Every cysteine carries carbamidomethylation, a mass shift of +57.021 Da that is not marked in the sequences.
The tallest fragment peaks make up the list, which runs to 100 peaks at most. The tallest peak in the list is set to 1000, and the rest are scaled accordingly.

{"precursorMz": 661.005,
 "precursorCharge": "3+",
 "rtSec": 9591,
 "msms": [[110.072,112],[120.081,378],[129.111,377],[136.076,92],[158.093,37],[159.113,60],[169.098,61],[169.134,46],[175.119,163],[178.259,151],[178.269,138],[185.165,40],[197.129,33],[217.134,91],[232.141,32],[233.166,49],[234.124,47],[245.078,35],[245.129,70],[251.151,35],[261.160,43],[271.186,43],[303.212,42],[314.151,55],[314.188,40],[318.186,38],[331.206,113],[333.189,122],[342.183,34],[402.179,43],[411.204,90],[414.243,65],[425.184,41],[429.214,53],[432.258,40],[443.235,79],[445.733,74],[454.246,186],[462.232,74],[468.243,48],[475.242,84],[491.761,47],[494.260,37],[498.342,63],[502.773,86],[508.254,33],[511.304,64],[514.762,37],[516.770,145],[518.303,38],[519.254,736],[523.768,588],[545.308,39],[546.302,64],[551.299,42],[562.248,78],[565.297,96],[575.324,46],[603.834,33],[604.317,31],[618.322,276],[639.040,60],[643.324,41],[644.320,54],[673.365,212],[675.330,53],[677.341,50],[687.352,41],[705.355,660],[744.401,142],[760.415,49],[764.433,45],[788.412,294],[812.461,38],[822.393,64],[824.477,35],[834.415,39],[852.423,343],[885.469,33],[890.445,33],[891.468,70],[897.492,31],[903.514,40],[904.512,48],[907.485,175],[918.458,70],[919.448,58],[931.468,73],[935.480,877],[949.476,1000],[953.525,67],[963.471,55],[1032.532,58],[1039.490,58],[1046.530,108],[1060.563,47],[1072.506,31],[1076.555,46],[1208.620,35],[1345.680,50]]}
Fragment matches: 175.12 y1 +R, 232.14 y2 +G, 333.19 y3 +T, 462.23 y4 +E, 519.25 y5 +G, 618.32 y6 +V, 705.36 y7 +S, 852.42 y8 +F, 949.48 y9 +P, 475.24 y9 2+, 1046.53 y10 +P, 523.77 y10 2+, 261.16 b2 +FL, 511.30 b4 +LH, 788.41 b6 +YN, 935.48 b7 +F, 468.24 b7 2+, 1032.53 b8 +P, 516.77 b8 2+, 565.30 b9 2+ +P, 158.09 y1-NH3, 834.42 y8-H2O, 931.47 y9-H2O, 514.76 y10-H2O 2+, 918.46 b7-NH3, 508.25 b8-NH3 2+, 1345.68 b11-H2O, 233.17 a2, 760.42 a6, 907.49 a7, 217.13 int. FP-CO, 245.13 int. FP, 251.15 int. LH, 342.18 int. FPP, 425.18 int. YNF, 429.21 int. PPFS, 110.07 imm(H), 120.08 imm(F), 136.08 imm(Y)
Peptide: FLLHYNFPPFSVGETGR
Confidence: 99%
Competing matches: none in contention
Molecular formula: C95H133N23O24; Matched intensity: 65%; Source protein: Polyribonucleotide nucleotidyltransferase (pnp, Q2KE00); Protein's organism: Rhizobium etli
Probably co-isolated: ASFANIAAEGASFAGAELQR/3 at m/z 661.00, with 545.31 y4, 673.37 y6, 744.40 y7, 891.47 y8

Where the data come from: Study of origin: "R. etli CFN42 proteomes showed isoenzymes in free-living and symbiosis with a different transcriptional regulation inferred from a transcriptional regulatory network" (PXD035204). The analysed material came from Rhizobium etli CFN 42. Sample conditions: strain: CFN42; material: free-living cells; setting: free-living culture; time: 6 h growth; medium: minimal medium with ammonium chloride and succinate. Protein cleavage by trypsin. Instrument used: LTQ. Fragmentation used: HCD.